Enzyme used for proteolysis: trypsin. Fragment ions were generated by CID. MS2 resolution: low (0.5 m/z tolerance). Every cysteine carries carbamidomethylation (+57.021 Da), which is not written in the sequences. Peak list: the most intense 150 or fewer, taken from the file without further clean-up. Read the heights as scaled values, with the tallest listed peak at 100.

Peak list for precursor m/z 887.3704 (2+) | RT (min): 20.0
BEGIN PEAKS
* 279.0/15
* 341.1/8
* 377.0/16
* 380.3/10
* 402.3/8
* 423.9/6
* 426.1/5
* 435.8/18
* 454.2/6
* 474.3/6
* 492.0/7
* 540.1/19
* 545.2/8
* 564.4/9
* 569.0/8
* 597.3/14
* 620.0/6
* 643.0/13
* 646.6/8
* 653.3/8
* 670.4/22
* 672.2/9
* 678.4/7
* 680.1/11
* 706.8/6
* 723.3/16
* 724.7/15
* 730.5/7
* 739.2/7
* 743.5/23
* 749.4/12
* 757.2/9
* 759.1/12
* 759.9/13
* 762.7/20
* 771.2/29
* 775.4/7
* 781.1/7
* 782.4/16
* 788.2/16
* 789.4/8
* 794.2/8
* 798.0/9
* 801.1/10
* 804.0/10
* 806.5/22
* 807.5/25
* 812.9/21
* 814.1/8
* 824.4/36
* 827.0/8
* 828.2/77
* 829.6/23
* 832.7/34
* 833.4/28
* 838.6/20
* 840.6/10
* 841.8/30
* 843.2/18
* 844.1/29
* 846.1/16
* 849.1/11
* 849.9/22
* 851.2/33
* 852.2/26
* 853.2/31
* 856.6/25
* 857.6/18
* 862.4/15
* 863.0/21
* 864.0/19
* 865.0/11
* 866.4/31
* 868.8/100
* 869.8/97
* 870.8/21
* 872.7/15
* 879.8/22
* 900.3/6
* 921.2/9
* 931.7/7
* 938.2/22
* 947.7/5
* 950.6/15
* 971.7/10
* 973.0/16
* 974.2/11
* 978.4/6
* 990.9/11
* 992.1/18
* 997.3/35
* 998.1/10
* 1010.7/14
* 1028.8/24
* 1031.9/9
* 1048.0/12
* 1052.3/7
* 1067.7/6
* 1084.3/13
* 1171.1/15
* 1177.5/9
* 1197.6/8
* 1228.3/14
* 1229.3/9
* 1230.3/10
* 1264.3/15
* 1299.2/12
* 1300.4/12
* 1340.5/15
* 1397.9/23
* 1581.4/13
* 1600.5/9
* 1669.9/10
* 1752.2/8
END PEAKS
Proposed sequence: GSSGGQ(+0.98)AGSSGSAGQYGSDR, medium, 70%; or GSSGGQAGSSGSAGQYGSDR as its M+1 isotope, very low, 10%
The 1 Da shift has two readings: isotope or deamidation.
Fragment ions (first sequence): 997.3 (y10), 853.2 (y8), 743.5 (y16^2+), 377.0 (y3), 782.4 (y7), 1340.5 (b16), 597.3 (y5), 1228.3 (y13), 1084.3 (y11), 759.1 (b10-H2O), 1229.3 (y13 iso1), 672.2 (b9-H2O), 921.2 (b12), 1177.5 (b15)